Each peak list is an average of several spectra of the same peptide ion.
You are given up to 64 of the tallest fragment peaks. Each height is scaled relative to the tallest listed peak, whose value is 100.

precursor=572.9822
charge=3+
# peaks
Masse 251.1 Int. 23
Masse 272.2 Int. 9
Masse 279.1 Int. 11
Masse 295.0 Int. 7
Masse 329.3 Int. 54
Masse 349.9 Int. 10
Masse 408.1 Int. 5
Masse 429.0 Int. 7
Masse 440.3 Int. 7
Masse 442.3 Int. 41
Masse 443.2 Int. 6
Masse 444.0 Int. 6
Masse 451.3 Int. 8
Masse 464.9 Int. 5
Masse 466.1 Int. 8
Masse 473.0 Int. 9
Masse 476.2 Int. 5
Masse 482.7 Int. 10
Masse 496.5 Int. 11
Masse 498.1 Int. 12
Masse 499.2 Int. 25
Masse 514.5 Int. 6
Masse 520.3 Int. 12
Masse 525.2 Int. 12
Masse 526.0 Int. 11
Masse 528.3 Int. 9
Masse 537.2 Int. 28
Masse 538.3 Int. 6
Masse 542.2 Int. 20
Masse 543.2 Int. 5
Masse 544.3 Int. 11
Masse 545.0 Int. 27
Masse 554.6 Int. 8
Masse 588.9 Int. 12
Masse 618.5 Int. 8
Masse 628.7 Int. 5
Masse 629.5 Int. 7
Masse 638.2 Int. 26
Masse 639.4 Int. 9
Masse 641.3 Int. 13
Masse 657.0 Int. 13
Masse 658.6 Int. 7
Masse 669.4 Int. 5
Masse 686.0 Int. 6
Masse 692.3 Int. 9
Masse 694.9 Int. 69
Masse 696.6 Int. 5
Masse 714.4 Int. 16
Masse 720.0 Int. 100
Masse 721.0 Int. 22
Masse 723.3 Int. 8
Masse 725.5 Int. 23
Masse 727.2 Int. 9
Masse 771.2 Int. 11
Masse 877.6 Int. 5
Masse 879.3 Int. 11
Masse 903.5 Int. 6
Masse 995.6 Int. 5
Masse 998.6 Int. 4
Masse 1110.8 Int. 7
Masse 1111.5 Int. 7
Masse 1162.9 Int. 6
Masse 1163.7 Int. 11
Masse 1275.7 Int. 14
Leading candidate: DYPEINFIGLLIGPR
Probability: 99%
Runners-up: none in contention
Molecular formula: C81H125N19O22; Calculated monoisotopic mass: 1715.9247 Da; Share of listed intensity explained: 46%; Backbone bonds with an ion: 7 of 14; Protein match: Branchpoint-bridging protein (bpb1, O74555); Residues: 196-210
Identified fragments: a2 (251.1), y2 (272.2), b2 (279.1), y3 (329.3), b7++ (440.3), y4 (442.3), y4 13C (443.2), b9++ (525.2), b11-H2O++ (629.5), b12-H2O++ (686.0), b12++ (694.9), b13-H2O++ or b6-H2O (714.4), y13++ (720.0), y7 (725.5), b7 (879.3), b11 (1275.7)

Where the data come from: Organism(s): Schizosaccharomyces pombe. Fragment ions were generated by CID. Expect fragment mass errors of up to 0.5 m/z.